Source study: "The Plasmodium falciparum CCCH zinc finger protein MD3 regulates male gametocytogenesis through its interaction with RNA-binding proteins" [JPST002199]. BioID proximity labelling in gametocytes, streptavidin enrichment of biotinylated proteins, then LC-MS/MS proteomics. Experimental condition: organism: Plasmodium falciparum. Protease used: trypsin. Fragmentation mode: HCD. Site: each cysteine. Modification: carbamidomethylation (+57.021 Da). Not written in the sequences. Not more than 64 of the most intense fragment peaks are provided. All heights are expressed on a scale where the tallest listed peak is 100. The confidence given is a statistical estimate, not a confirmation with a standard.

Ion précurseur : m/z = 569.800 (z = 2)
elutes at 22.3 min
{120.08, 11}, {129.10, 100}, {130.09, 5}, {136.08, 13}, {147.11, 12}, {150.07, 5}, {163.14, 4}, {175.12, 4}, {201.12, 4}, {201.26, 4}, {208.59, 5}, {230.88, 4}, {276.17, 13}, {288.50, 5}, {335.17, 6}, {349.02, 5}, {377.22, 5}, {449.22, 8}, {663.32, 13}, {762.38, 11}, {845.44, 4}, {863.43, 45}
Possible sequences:
#1 FKTVDVNGMK: 99%
PTMs: none
Molecular formula: C50H83N13O15S
Monoisotopic mass: 1137.5852 Da
Intensity explained: 81%
Backbone bonds with an ion: 6 of 9
Neutral mass: 1137.585 Da
Residues the ladder does not order: F1-K2, D5-V6, G8-M9
Fragment annotation: y1 (147.11); y3 (335.17); y4 (449.22); y6 (663.32); y7 (762.38); y8 (863.43); b2 (276.17); b3 (377.22); y1-H2O (129.10); y1-NH3 (130.09); int(TV) (201.12); immonium F (120.08)